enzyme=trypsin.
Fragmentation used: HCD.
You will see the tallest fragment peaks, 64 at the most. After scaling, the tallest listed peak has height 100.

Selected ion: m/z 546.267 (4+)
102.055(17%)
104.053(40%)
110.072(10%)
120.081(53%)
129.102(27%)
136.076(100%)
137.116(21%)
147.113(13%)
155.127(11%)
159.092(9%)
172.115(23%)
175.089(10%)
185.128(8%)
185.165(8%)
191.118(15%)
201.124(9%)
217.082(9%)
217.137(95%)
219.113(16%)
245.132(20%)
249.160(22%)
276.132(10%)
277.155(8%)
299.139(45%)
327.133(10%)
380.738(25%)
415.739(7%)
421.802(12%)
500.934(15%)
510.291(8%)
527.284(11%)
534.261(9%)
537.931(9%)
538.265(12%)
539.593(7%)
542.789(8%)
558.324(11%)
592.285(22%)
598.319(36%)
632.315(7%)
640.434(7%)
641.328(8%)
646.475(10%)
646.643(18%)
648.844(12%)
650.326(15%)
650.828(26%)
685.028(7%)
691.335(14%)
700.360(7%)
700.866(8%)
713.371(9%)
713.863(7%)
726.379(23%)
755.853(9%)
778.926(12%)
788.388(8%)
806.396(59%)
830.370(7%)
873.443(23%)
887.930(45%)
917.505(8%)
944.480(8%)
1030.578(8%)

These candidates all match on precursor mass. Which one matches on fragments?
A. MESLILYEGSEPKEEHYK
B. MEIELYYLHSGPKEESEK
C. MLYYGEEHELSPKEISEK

The answer is C, MLYYGEEHELSPKEISEK. For the b and y ions, the match counts are 2 for A, 2 for B and 11 for C.

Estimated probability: 99%
Fragment assignments:
| m/z | ion |
|---|---|
| 136.076 | Y immonium |
| 217.137 | a2 |
| 806.396 | y14 2+ |
| 887.930 | y15 2+ |
| 299.139 | internal-YY-CO |
| 104.053 | M immonium |
| 129.102 | y1-H2O |
| 249.160 | internal-LY-CO |
| 592.285 | y15 3+ |
| 245.132 | b2 |
| 646.643 | y16 3+ |
| 102.055 | E immonium |
| 147.113 | y1 |
| 648.844 | y11 2+ |
| 538.265 | y14 3+ iso1 |
| 327.133 | internal-YY |
| 110.072 | H immonium |
| 217.082 | internal-SE |
| 201.124 | internal-LS |
| 713.371 | y12 2+ |
| 537.931 | y14 3+ |
| 277.155 | internal-LY |
| 1030.578 | y9 |
| 415.739 | y7 2+ |